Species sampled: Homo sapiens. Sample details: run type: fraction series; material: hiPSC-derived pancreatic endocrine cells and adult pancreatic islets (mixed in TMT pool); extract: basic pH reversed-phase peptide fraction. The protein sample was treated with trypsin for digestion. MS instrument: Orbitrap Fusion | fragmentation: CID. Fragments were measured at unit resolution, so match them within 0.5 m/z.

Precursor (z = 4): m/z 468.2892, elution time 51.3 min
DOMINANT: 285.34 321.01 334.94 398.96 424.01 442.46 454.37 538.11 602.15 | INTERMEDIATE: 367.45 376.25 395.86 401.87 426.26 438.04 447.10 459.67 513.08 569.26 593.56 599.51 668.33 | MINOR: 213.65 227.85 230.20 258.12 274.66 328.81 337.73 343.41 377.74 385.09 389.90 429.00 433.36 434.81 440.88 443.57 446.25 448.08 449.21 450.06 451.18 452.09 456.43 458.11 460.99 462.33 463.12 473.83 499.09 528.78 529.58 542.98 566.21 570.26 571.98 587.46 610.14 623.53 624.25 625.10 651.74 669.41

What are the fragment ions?
376.25 = y1; 367.45 = y2²⁺; 424.01 = y3²⁺; 538.11 = y5²⁺; 602.15 = y6²⁺; 401.87 = y6³⁺; 285.34 = b3²⁺; 668.33 = b4; 334.94 = b4²⁺; 398.96 = b5²⁺; 513.08 = b7²⁺; 426.26 = a2; 454.37 = b2 or b6-H2O²⁺; 569.26 = b3 or b8²⁺; 669.41 = b4 M+1

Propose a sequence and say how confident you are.
1) (+229.16)-SHDVQEVLK(+229.16)K(+229.16) 0.99

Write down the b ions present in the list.
b3, b4, b5 and b7.

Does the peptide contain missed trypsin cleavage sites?
1 (after K9).

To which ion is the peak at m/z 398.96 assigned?
Assignment for m/z 398.96: b5²⁺, i.e. the first 5 residues (SHDVQ), charge 2+.

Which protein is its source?
RNA-binding protein 27 (RBM27, Q9P2N5), residues 806 to 815.